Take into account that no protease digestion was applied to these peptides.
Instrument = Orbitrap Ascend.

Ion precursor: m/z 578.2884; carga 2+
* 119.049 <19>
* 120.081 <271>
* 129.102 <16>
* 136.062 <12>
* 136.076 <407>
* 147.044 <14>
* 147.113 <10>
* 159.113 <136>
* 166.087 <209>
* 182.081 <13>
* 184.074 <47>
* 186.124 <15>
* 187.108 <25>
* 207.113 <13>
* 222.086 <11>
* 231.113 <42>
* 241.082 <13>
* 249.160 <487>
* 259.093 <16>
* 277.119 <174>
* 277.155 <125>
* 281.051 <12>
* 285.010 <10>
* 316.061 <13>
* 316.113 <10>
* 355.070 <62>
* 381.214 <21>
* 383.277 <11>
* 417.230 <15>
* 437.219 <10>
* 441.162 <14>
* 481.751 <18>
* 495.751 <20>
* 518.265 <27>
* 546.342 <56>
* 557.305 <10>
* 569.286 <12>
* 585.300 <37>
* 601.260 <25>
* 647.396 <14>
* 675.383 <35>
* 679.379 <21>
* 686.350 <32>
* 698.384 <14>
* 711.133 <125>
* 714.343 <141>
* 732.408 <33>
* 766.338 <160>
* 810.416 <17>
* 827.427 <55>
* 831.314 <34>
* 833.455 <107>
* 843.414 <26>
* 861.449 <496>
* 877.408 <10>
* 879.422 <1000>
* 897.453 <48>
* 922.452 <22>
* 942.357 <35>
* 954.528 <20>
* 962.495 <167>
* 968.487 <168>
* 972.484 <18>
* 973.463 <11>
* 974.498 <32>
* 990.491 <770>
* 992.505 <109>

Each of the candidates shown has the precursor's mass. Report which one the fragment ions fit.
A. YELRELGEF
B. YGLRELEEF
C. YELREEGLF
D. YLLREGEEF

Option D: YLLREGEEF. The number of matched b and y ions is 5 for A, 6 for B, 5 for C and 11 for D.

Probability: 0.99
Fragment matches:
F immonium: 120.081
Y immonium: 136.076
y1: 166.087
int EE-H2O: 241.082
a2: 249.160
int EE: 259.093
y2-H2O: 277.119
b2: 277.155
int EGE: 316.113
int LLR: 383.277
b8 2+: 495.751
b4: 546.342
prec-H2O 2+: 569.286
b5: 675.383
b6: 732.408
y6: 766.338
a7: 833.455
b7: 861.449
y7: 879.422
a8: 962.495
b8-H2O: 972.484
b8-NH3: 973.463
y8-H2O: 974.498
b8: 990.491
y8: 992.505